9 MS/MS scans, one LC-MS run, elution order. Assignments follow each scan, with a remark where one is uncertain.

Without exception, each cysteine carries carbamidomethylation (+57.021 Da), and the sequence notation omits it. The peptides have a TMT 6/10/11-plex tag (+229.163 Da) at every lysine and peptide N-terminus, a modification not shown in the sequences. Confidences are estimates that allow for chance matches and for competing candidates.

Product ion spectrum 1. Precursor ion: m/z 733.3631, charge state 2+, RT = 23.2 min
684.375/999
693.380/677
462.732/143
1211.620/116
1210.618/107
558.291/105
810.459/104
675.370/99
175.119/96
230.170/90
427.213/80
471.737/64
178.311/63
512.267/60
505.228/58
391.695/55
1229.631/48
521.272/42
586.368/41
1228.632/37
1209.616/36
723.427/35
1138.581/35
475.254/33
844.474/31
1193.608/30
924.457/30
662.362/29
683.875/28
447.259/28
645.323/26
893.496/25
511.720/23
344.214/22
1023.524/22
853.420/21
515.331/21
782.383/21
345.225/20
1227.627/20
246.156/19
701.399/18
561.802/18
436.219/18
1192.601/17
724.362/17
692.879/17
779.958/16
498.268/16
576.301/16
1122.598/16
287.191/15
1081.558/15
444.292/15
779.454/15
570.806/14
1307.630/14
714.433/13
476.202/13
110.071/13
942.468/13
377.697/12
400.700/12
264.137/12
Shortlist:
* GGMT[Phospho]SHAAVVAR (0.80)
* GGMTS[Phospho]HAAVVAR (0.20)
The site of the modification is ambiguous.
Peak identities under the best match:
175.119: y1 +R
246.156: y2 +A
345.225: y3 +V
444.292: y4 +V
515.331: y5 +A
586.368: y6 +A
723.427: y7 +H
810.459: y8 +S
287.191: b1 +G
344.214: b2 +G
475.254: b3 +M
476.202: b7(2+)
511.720: b8(2+) +A
893.496: y9-98
1081.558: y11-98
558.291: b4-98
645.323: b5-98
782.383: b6-98
391.695: b6-98(2+)
853.420: b7-98
427.213: b7-98(2+)
924.457: b8-98
462.732: b8-98(2+)
1023.524: b9-98
512.267: b9-98(2+)
1122.598: b10-98
561.802: b10-98(2+)
447.259: a3
684.375: p-98(2+)
724.362: p-18(2+)
110.071: immonium H
230.170: tag ion

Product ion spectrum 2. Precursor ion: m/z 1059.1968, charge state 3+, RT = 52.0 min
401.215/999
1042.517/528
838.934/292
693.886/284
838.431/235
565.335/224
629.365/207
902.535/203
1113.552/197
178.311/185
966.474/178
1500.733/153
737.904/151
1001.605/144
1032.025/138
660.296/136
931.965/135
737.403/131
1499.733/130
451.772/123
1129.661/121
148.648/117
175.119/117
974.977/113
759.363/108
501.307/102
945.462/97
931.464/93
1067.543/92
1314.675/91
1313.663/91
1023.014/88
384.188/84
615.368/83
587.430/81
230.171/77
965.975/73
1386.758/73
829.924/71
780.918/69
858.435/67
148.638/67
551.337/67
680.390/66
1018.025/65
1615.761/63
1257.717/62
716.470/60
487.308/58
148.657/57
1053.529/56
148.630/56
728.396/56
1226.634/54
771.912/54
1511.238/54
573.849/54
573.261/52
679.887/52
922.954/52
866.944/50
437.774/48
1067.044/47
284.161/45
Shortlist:
* KEGEVQQESSN[Deamidated]GESLAPSVVSGDPER with an M+1 precursor (0.90)
Modifications: deamidation on N11
Explained intensity: 84%
Peak identities:
175.119: y1 +R
401.215: y3 +PE
573.261: y5 +GD
660.296: y6 +S
759.363: y7 +V
858.435: y8 +V
945.462: y9 +S
1042.517: y10 +P
1113.552: y11 +A
1226.634: y12 +L
1313.663: y13 +S
1499.733: y15 +GE
587.430: b1 +K
716.470: b2 +E
902.535: b4 +GE
451.772: b4(2+)
1001.605: b5 +V
501.307: b5(2+)
1129.661: b6 +Q
565.335: b6(2+)
1257.717: b7 +Q
629.365: b7(2+)
1386.758: b8 +E
693.886: b8(2+)
737.403: b9(2+) +S
780.918: b10(2+) +S
838.431: b11(2+) +N[Deamidated]
866.944: b12(2+) +G
931.464: b13(2+) +E
974.977: b14(2+) +S
1067.044: b16(2+) +LA
1500.733: b25(2+)
384.188: y3-17
728.396: b9-18(2+)
771.912: b10-18(2+)
829.924: b11-17(2+)
922.954: b13-17(2+)
965.975: b14-18(2+)
966.474: b14-17(2+)
1023.014: b15-17(2+)
284.161: int(PSV)
230.171: tag ion
737.904: b9(2+) M+1
838.934: b11(2+) M+1
931.965: b13(2+) M+1
1067.543: b16(2+) M+1
1314.675: y13 M+1

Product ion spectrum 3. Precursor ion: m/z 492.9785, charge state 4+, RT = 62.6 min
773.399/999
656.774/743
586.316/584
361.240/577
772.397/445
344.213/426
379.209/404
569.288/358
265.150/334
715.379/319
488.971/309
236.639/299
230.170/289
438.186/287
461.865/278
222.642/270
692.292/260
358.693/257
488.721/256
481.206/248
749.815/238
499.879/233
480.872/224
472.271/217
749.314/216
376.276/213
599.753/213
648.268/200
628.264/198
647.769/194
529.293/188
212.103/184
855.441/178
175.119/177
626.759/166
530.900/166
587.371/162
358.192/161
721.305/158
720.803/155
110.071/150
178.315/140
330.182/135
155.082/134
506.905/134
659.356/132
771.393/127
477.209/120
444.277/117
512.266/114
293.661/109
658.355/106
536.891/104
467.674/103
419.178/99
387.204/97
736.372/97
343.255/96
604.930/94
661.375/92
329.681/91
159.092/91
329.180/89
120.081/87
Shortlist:
* GGQGGAGGPGGLGGPMDFGR plus a calcium ion in place of two protons (+37.947 Da), site not determined (0.40)
Peak identities:
175.119: y1 +R
379.209: y3 +FG
599.753: y12(2+)
628.264: y13(2+) +G
656.774: y14(2+) +G
692.292: y15(2+) +A
720.803: y16(2+) +G
749.314: y17(2+) +G
344.213: b2 +GG
472.271: b3 +Q
529.293: b4 +G
586.316: b5 +G
771.393: b8 +AGG
647.769: y14-18(2+)
648.268: y14-17(2+)
512.266: b4-17
569.288: b5-17
444.277: a3
488.721: p-17(4+)
212.103: int(GGP)
120.081: immonium F
230.170: tag ion
488.971: p-17(4+) M+1
721.305: y16(2+) M+1
749.815: y17(2+) M+1

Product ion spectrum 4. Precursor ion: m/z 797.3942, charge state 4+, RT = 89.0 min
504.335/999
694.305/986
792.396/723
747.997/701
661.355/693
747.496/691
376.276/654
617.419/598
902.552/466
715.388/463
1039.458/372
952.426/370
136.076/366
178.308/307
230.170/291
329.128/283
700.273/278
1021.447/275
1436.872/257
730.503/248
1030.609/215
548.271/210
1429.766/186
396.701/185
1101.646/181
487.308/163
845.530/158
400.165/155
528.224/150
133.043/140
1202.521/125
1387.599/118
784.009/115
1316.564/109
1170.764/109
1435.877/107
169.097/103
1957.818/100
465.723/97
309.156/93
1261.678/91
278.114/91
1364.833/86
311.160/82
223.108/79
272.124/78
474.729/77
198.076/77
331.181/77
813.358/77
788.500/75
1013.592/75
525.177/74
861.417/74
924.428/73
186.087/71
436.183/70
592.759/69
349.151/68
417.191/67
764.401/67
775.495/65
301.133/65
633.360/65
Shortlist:
* ASCLMCSYNAVN[Deamidated]GVPACAQGDLLQK (0.85)
Modifications: deamidation on N12
Explained intensity: 66%
Peak identities:
376.276: y1 +K
504.335: y2 +Q
617.419: y3 +L
730.503: y4 +L
845.530: y5 +D
902.552: y6 +G
1030.609: y7 +Q
1101.646: y8 +A
1261.678: y9 +C
1429.766: y11 +PA
715.388: y11(2+)
548.271: b3 +ASC
661.355: b4 +L
792.396: b5 +M
952.426: b6 +C
1039.458: b7 +S
1202.521: b8 +Y
1316.564: b9 +N
1387.599: b10 +A
487.308: y2-17
1013.592: y7-17
1021.447: b7-18
633.360: a4
764.401: a5
924.428: a6
169.097: int(PA)
186.087: int(NA)
272.124: int(VN[Deamidated]G)
278.114: int(YN)
329.128: int(PAC)
349.151: int(YNA)
400.165: int(PACA)
436.183: int(SYNA)
525.177: int(CSYN)
528.224: int(PACAQ)
133.043: immonium C(cam)
136.076: immonium Y
230.170: tag ion

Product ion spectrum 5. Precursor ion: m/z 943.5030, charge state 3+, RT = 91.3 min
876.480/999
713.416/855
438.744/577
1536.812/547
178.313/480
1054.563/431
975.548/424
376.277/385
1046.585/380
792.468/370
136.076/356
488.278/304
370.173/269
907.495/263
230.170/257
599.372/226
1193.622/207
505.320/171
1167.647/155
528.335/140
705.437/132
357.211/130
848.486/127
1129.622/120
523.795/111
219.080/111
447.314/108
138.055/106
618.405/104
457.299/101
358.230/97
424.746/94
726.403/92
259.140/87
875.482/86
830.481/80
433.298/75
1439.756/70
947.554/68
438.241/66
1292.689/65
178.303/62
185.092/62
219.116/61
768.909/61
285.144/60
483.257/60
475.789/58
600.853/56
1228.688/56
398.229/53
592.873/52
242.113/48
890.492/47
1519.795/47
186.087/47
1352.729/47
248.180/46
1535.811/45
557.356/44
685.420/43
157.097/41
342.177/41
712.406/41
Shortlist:
* QVAANYVAM[Oxidation]VPSGQIFDSSLEK (0.99)
Modifications: oxidation on M9
Explained intensity: 72%
Peptide ends: one end was not made by the enzyme
Peak identities:
376.277: y1 +K
505.320: y2 +E
618.405: y3 +L
705.437: y4 +S
792.468: y5 +S
907.495: y6 +D
1054.563: y7 +F
1167.647: y8 +I
1352.729: y10 +GQ
1439.756: y11 +S
1536.812: y12 +P
768.909: y12(2+)
358.230: b1 +Q
457.299: b2 +V
528.335: b3 +A
599.372: b4 +A
713.416: b5 +N
876.480: b6 +Y
975.548: b7 +V
1046.585: b8 +A
1193.622: b9 +M[Oxidation]
1292.689: b10 +V
1519.795: y12-17
1129.622: b9-64
1228.688: b10-64
685.420: a5
848.486: a6
947.554: a7
157.097: int(PS-28)
185.092: int(PS)
186.087: int(AN)
219.080: int(AM[Oxidation])
242.113: int(PSG)
370.173: int(PSGQ)
483.257: int(PSGQI)
136.076: immonium Y
230.170: tag ion

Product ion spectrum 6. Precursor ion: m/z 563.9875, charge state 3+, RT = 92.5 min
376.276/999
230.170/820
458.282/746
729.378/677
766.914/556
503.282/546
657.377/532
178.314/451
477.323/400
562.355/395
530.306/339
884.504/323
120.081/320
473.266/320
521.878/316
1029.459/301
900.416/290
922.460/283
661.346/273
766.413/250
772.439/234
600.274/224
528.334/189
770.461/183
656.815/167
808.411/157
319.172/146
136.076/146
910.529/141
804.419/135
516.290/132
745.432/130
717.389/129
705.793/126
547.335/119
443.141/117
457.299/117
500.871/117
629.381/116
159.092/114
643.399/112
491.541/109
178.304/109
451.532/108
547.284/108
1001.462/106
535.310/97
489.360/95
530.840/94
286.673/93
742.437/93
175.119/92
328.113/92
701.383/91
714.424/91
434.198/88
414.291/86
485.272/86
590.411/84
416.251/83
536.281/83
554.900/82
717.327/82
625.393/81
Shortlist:
* VQVSELSGLLDGSR with an M+1 precursor (0.90)
Modifications: only the fixed ones
Explained intensity: 14%
Peak identities:
175.119: y1 +R
319.172: y3 +GS
434.198: y4 +D
547.284: y5 +L
717.389: y7 +GL
804.419: y8 +S
457.299: b2 +VQ
643.399: b4 +VS
772.439: b5 +E
625.393: b4-18
230.170: tag ion

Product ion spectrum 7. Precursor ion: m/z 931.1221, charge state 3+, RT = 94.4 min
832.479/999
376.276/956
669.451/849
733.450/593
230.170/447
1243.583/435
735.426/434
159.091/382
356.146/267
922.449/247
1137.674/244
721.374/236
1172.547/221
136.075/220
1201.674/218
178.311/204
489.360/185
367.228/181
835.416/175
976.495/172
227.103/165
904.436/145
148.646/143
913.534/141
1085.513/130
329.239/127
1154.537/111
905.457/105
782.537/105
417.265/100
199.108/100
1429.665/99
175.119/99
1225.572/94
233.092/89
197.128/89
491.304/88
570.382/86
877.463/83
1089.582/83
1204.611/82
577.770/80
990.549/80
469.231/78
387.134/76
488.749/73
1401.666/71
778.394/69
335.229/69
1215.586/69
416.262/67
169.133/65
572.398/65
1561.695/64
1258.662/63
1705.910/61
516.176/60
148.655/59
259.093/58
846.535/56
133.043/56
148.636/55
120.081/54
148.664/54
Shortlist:
* VYGGDGGSYSAWCPEELPM[Oxidation]LK with an M+1 precursor (0.95)
Modifications: oxidation on M19
Explained intensity: 67%
Peak identities:
376.276: y1 +K
489.360: y2 +L
733.450: y4 +PM[Oxidation]
367.228: y4(2+)
846.535: y5 +L
1201.674: y8 +PEE
329.239: b1 +V
721.374: b5
778.394: b6 +G
835.416: b7 +G
922.449: b8 +S
1085.513: b9 +Y
1172.547: b10 +S
1243.583: b11 +A
1429.665: b12 +W
572.398: y3-64
669.451: y4-64
335.229: y4-64(2+)
782.537: y5-64
1137.674: y8-64
904.436: b8-18
1154.537: b10-18
1225.572: b11-18
1215.586: a11
1401.666: a12
199.108: int(PE-28)
227.103: int(PE)
259.093: int(EE)
356.146: int(PEE)
387.134: int(CPE)
469.231: int(PEEL)
516.176: int(CPEE)
133.043: immonium C(cam)
136.075: immonium Y
159.091: immonium W
230.170: tag ion

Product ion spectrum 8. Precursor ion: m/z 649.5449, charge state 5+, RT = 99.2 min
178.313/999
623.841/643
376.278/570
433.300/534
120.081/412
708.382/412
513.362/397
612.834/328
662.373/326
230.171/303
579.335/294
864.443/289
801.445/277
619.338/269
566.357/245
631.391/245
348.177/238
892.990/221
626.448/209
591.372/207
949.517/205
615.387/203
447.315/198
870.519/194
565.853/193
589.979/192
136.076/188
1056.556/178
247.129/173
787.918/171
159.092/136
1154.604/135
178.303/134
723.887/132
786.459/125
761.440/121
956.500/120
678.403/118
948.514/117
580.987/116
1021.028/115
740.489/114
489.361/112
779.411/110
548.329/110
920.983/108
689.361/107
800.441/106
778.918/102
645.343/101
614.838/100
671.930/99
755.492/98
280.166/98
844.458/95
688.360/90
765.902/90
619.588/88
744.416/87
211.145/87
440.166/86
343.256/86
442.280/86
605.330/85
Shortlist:
* LLGIEDADTPSRDDLAEALEQVNDGK with an M+1 precursor (0.99)
Modifications: only the fixed ones
Explained intensity: 29%
Peak identities:
376.278: y1 +K
433.300: y2 +G
548.329: y3 +D
662.373: y4 +N
761.440: y5 +V
343.256: b1 +L
513.362: b3 +LG
626.448: b4 +I
755.492: b5 +E
870.519: b6 +D
864.443: b14(2+)
920.983: b15(2+) +L
956.500: b16(2+) +A
1021.028: b17(2+) +E
645.343: y4-17
744.416: y5-17
230.171: tag ion

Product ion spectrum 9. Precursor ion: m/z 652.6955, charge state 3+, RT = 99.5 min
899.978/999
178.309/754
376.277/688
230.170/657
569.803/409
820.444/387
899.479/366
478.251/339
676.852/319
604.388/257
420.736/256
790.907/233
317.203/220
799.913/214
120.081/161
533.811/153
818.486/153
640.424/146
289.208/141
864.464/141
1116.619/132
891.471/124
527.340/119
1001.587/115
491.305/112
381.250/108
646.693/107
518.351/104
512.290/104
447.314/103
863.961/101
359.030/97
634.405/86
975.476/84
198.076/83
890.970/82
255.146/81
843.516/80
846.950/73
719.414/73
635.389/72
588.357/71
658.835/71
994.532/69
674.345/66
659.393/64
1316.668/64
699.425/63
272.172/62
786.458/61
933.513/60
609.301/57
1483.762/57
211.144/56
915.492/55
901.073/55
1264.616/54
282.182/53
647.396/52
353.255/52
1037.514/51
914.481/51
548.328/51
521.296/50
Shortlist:
* SPLIVFDDVDLDK + a sodium ion in place of a proton (+21.982 Da) (site open) (0.45)
* SPIIVFDDVDIDK with a sodium ion in place of a proton (+21.982 Da) (unlocalised) (0.45)
Leucine and isoleucine cannot be told apart here.
Peak identities under the best match:
376.277: y1 +K
491.305: y2 +D
604.388: y3 +L
719.414: y4 +D
818.486: y5 +V
478.251: y6(2+) +D[Cation:Na]
609.301: y8(2+) +FD
1316.668: y9 +V
658.835: y9(2+)
820.444: y12(2+) +PLI
317.203: b1 +S
527.340: b3 +PL
640.424: b4 +I
1001.587: b7 +VFD
289.208: a1
646.693: p-18(3+)
120.081: immonium F
230.170: tag ion

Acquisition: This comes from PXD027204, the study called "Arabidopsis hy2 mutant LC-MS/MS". Source organism: Arabidopsis thaliana. Sample conditions: strain: Col-4; material: seedlings; genotype: wild type; medium: half-strength Murashige and Skoog, 1% sucrose, agar; fraction: 5. Proteins were cut into peptides with trypsin. Note that the data were acquired on Orbitrap Fusion Lumos with HCD fragmentation.